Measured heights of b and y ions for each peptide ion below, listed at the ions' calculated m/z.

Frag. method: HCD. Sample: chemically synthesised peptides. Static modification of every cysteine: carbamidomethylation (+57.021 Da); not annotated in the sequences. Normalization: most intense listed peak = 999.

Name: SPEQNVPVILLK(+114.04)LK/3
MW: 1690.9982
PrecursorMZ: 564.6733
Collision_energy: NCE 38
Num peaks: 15
147.1128 150 y1
185.0921 50 b2
260.1969 140 y2
442.1932 120 b4
502.3347 559 y3
556.2361 460 b5
615.4188 669 y4
655.3046 999 b6
728.5029 579 y5
752.3574 70 b7
841.5870 350 y6
851.4258 280 b8
940.6553 60 y7
964.5098 60 b9
1037.7081 70 y8

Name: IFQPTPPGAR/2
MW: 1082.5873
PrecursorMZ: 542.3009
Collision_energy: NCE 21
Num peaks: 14
249.1452 40 y5^2+
261.1598 170 b2
299.6690 20 y6^2+
348.1954 50 y7^2+
389.2183 480 b3
400.2303 20 y4
412.2247 260 y8^2+
485.7589 50 y9^2+
486.2711 20 b4
497.2831 80 y5
587.3188 20 b5
598.3307 20 y6
695.3835 999 y7
823.4421 80 y8

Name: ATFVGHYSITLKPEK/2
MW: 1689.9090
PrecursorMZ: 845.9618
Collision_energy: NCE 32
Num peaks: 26
147.1128 180 y1
173.0921 40 b2
276.1554 90 y2
320.1605 80 b3
373.2082 999 y3
419.2289 30 b4
501.3031 120 y4
608.3402 70 y10^2+
613.3093 160 b6
636.8510 80 y11^2+
686.3852 90 y12^2+
708.3877 20 b13^2+
715.4349 70 y6
759.9194 60 y13^2+
776.3726 150 b7
810.4432 40 y14^2+
863.4046 100 b8
915.5510 130 y8
976.4887 60 b9
1077.5364 80 b10
1078.6143 150 y9
1190.6205 70 b11
1215.6732 50 y10
1272.6947 150 y11
1318.7155 70 b12
1371.7631 40 y12

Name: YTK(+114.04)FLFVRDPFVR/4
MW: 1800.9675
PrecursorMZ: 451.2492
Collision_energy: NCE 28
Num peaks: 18
175.1190 30 y1
265.1183 50 b2
274.1874 30 y2
345.8627 20 y8^3+
395.2219 30 y6^2+
421.2558 20 y3
444.7561 240 y7^2+
507.2562 20 b3
510.2697 10 b11^3+
513.2928 50 y11^3+
518.2903 999 y8^2+
546.9753 50 y12^3+
574.8324 210 y9^2+
633.3355 10 y5
648.3666 140 y10^2+
654.3246 50 b4
767.4086 20 b5
789.4366 10 y6